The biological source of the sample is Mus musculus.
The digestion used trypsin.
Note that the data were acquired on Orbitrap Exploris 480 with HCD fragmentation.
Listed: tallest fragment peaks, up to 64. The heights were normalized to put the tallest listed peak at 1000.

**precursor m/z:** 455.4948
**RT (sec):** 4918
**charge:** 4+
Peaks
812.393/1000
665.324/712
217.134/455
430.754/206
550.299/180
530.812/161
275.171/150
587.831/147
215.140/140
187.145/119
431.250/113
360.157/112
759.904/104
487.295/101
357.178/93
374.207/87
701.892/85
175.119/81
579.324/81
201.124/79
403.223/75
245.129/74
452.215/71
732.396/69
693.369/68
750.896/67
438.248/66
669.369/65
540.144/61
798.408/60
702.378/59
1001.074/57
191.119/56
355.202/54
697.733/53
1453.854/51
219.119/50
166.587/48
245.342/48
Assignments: 430.754 [y7(2+)], 530.812 [y9(2+)], 587.831 [y10(2+)], 487.295 [y8(2+)], 374.207 [y6(2+)], 701.892 [y12(2+)], 175.119 [y1], 579.324 [y10-NH3(2+)], 201.124 [b2], 693.369 [y12-NH3(2+)], 750.896 [y13-NH3(2+)]
Candidates, best first:
#1 LSTDDLNSLIAHAHRR - firm
Formula: C76H127N27O25; Monoisotopic mass: 1817.9496 Da; Matched intensity: 22%; Bond coverage: 8 of 15; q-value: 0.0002; From protein: MICOS complex subunit Mic60 (Immt, Q8CAQ8); Residues whose order the peaks leave open: L1-S2, T3-D4, D5-L6, A11-R15